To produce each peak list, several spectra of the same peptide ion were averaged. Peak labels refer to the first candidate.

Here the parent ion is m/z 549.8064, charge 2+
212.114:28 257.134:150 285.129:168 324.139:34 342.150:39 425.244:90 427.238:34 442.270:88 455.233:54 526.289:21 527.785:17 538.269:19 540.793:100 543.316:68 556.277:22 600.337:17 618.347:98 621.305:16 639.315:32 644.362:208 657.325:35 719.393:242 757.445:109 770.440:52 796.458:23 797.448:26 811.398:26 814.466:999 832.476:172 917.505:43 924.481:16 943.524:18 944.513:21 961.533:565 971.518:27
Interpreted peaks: 442.27 [y4], 543.32 [y5 +T], 644.36 [y6 +T], 757.45 [y7 +L], 814.47 [y8 +G], 961.53 [y9 +F], 285.13 [b2 +HF], 342.15 [b3 +G], 455.23 [b4 +L], 556.28 [b5 +T], 657.33 [b6 +T], 811.40 [b8 +PG], 924.48 [b9 +L], 425.24 [y4-NH3], 526.29 [y5-NH3], 796.46 [y8-H2O], 943.52 [y9-H2O], 944.51 [y9-NH3], 324.14 [b3-H2O], 538.27 [b5-H2O], 639.32 [b6-H2O], 257.13 [a2], 427.24 [a4], 540.79 [p-H2O++]
Shortlist:
1. HFGLTTPGLR: 0.99
PTMs: none
Elemental formula: C50H79N15O13
Calculated mass: 1097.5982 Da

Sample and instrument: Sample species: Zea mays. Fragmentation was carried out by CID.